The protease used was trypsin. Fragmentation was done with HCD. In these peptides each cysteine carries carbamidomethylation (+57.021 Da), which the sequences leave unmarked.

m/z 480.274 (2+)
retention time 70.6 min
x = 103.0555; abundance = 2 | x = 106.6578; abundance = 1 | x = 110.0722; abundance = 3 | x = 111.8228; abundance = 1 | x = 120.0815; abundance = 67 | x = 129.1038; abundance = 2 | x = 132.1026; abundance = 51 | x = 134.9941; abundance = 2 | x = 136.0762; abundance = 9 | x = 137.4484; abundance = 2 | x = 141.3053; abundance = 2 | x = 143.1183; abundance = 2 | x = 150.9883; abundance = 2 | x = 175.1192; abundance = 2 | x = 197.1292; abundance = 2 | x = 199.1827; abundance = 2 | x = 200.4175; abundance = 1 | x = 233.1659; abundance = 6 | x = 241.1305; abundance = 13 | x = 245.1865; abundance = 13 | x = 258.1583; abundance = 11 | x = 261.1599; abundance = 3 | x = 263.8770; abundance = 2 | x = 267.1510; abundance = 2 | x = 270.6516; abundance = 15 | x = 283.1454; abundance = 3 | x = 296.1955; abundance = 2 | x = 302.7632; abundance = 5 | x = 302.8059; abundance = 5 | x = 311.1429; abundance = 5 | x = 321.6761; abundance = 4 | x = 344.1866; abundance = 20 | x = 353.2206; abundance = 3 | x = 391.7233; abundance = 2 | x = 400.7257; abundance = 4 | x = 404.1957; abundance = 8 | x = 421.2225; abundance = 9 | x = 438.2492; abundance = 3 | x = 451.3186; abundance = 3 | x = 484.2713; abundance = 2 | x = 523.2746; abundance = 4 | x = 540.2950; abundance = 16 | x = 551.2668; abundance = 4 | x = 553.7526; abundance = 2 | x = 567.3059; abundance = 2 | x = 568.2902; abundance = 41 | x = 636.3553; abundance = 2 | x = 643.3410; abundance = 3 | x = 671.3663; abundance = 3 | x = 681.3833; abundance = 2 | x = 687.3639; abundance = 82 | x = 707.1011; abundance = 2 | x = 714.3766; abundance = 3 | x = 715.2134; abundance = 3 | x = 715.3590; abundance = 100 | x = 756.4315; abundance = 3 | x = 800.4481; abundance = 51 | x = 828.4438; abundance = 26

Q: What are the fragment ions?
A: b5 at 715.3590, a5 at 687.3639, imm. F at 120.0815, y1 at 132.1026, a6 at 800.4481, b4 at 568.2902, b6 at 828.4438, a4 at 540.2950, b2-NH3 at 241.1305, y2 at 245.1865, b2 at 258.1583, b3 at 421.2225, imm. Y at 136.0762, b3-NH3 at 404.1957, internal FL-CO at 233.1659, internal YF at 311.1429, b4-NH3 at 551.2668, internal YF-CO at 283.1454, internal FL at 261.1599

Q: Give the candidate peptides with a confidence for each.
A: TRYFFLL
Confidence: near certain
Other contenders: none